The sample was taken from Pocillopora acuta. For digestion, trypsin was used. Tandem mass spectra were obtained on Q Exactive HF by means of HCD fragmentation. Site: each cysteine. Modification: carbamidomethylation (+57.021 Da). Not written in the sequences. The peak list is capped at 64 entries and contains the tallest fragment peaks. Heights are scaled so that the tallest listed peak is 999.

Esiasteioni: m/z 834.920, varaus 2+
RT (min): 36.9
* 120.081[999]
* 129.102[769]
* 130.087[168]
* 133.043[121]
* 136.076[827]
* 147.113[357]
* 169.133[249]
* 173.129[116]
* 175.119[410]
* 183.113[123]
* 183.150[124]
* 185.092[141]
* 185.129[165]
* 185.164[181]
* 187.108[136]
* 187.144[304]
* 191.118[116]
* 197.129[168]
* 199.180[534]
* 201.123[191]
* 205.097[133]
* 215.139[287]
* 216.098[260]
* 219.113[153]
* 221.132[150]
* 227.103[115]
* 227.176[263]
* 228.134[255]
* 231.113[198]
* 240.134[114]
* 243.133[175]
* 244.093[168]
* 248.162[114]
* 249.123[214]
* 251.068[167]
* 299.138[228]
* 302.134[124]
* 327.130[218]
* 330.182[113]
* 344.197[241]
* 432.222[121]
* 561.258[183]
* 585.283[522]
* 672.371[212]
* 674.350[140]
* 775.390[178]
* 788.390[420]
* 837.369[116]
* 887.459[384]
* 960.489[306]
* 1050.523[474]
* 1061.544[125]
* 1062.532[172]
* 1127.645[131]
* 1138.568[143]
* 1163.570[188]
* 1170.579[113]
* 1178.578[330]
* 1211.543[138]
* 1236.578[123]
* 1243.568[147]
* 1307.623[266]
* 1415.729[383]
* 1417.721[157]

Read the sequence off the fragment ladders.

From precursor m/z 834.920 and charge 2+, the neutral mass comes to 1667.825 Da.

Here is the y series, read from the C-terminus and starting from water plus a proton (19.018):
y1 175.119: +156.101 = R
y3 432.222: +257.103 = a mass that would fit A + W, or C(+57.02) + P, or E + Q
y4 561.258: +129.036 = E
y5 674.350: +113.092 = L/I
y6 788.390: +114.040 = N
y7 887.459: +99.069 = V
y8 1050.523: +163.064 = Y
y9 1178.578: +128.055 = Q
y10 1307.623: +129.045 = E
From the last y ion up to MH+: 361.21 = a gap, left open

From these steps alone: <gap 361.21>EQYVNLE<gap 257.103>R. Each L may be isoleucine.

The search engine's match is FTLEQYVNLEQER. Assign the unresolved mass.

- FTL: calculated 361.200, observed 361.21
- QE: calculated 257.101, observed 257.103
Peptide mass: 1667.816 Da (calculated).

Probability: 90%
Assigned peaks: 120.081 immonium F | 136.076 immonium Y | 175.119 y_1+ | 221.132 a_2+ | 231.113 b_2-H2O+ | 249.123 b_2+ | 344.197 b_3-H2O+ | 432.222 y_3+ | 561.258 y_4+ | 674.350 y_5+ | 788.390 y_6+ | 887.459 y_7+ | 1050.523 y_8+ | 1178.578 y_9+ | 1307.623 y_10+